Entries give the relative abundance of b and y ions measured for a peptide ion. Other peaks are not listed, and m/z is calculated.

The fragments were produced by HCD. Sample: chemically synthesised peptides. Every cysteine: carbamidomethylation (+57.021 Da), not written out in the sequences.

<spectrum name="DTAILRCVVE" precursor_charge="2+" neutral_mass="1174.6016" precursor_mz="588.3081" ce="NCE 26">
<moz>148.060 217.082 247.129 288.119 388.210 401.203 415.713 444.752 465.247 480.271 514.287 514.781 662.329 670.388 775.413 830.419 888.497 929.487 959.534 1028.556</moz>
<ab>83 24 74 32 4 30 22 4 32 4 7 14 27 11 70 20 30 100 29 41</ab>
<ann>"y1" "b2" "y2" "b3" "y6 2+" "b4" "b7 2+" "y7 2+" "b8 2+" "y8 2+" "b5" "b9 2+" "y5" "b6" "y6" "b7" "y7" "b8" "y8" "b9"</ann>
</spectrum>

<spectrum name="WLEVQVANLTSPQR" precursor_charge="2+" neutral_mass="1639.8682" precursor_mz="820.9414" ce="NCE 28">
<moz>175.119 300.171 400.230 429.213 487.262 528.282 588.310 656.340 701.394 755.409 815.437 826.446 886.474 940.489 985.543 1053.573 1113.601 1154.620 1212.670 1241.652 1341.712 1454.796</moz>
<ab>6 48 34 59 42 22 35 16 17 15 41 8 100 3 66 5 77 4 42 1 40 2</ab>
<ann>"y1" "b2" "y3" "b3" "y4" "b4" "y5" "b5" "y6" "b6" "y7" "b7" "y8" "b8" "y9" "b9" "y10" "b10" "y11" "b11" "y12" "y13"</ann>
</spectrum>

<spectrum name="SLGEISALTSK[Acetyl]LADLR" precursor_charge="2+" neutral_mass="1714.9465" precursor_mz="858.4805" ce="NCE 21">
<moz>175.119 201.123 258.145 288.203 387.187 403.230 474.267 500.271 587.351 658.341 665.390 729.912 757.457 758.422 771.425 844.489 872.472 945.536 959.504 1058.620 1129.658 1216.690 1242.694 1313.731 1329.774 1428.758 1515.838 1541.842</moz>
<ab>20 8 4 27 36 45 41 38 31 26 7 3 26 21 30 59 20 100 6 63 46 100 17 19 25 12 4 8</ab>
<ann>"y1" "b2" "b3" "y2" "b4" "y3" "y4" "b5" "y5" "b7" "y12 2+" "y13 2+" "y6" "y14 2+" "b8" "y7" "b9" "y8" "b10" "y9" "y10" "y11" "b12" "b13" "y12" "b14" "y14" "b15"</ann>
</spectrum>

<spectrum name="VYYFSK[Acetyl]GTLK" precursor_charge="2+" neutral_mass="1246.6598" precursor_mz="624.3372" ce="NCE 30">
<moz>147.113 260.197 263.139 361.245 411.740 418.266 426.202 493.271 574.803 588.372 675.404 822.472 985.535 1148.599</moz>
<ab>4 3 44 2 2 10 7 8 2 9 43 57 100 14</ab>
<ann>"y1" "y2" "b2" "y3" "y7 2+" "y4" "b3" "y8 2+" "y9 2+" "y5" "y6" "y7" "y8" "y9"</ann>
</spectrum>

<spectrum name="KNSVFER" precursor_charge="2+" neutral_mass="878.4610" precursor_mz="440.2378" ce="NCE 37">
<moz>175.119 243.145 304.162 451.230 550.298 576.314 637.330 751.373</moz>
<ab>85 4 8 30 14 3 73 100</ab>
<ann>"y1" "b2" "y2" "y3" "y4" "b5" "y5" "y6"</ann>
</spectrum>

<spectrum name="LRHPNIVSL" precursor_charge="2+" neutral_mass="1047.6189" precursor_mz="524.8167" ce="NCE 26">
<moz>132.102 219.134 270.192 309.677 318.202 366.219 407.251 415.753 459.269 468.275 618.347 642.382 731.431 779.441 830.500 917.532 935.542</moz>
<ab>4 34 5 29 6 100 15 72 38 3 9 5 27 3 30 3 1</ab>
<ann>"y1" "y2" "b2" "b5 2+" "y3" "b6 2+" "b3" "b7 2+" "b8 2+" "y8 2+" "b5" "y6" "b6" "y7" "b7" "b8" "y8"</ann>
</spectrum>

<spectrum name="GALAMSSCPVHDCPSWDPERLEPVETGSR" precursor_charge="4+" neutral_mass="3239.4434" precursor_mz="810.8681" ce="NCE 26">
<moz>129.066 175.119 242.150 313.187 373.196 420.220 444.228 531.260 549.263 572.309 618.292 618.971 685.357 742.871 745.384 756.343 821.717 835.910 874.427 875.060 879.426 904.071 927.953 933.082 976.762 987.511 1000.441 1007.968 1065.481 1134.011 1183.545 1184.019 1232.072</moz>
<ab>5 3 78 42 3 5 8 2 2 7 3 3 100 7 8 8 27 5 2 18 5 33 12 98 88 5 57 13 12 13 3 3 10</ab>
<ann>"b2" "y1" "b3" "b4" "y7 2+" "y4" "b5" "b6" "y5" "y10 2+" "b7" "y16 3+" "y12 2+" "y13 2+" "y7" "y19 3+" "y21 3+" "y14 2+" "y8" "y22 3+" "y15 2+" "y23 3+" "y16 2+" "y24 3+" "y25 3+" "y9" "y26 3+" "y17 2+" "y18 2+" "y19 2+" "y20 2+" "b21 2+" "y21 2+"</ann>
</spectrum>

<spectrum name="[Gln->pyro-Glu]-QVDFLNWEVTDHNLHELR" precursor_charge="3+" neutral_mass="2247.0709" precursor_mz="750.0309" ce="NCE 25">
<moz>175.119 211.108 288.203 326.135 459.749 473.203 517.262 554.305 567.786 586.287 617.320 681.842 700.330 774.881 831.903 886.409 888.445 918.490 961.979 1019.492</moz>
<ab>5 4 2 13 3 47 4 4 13 15 17 34 4 57 100 6 49 4 5 2</ab>
<ann>"y1" "b2" "y2" "b3" "y7 2+" "b4" "y8 2+" "y4" "y9 2+" "b5" "y10 2+" "y11 2+" "b6" "y12 2+" "y13 2+" "b7" "y14 2+" "y7" "y15 2+" "y16 2+"</ann>
</spectrum>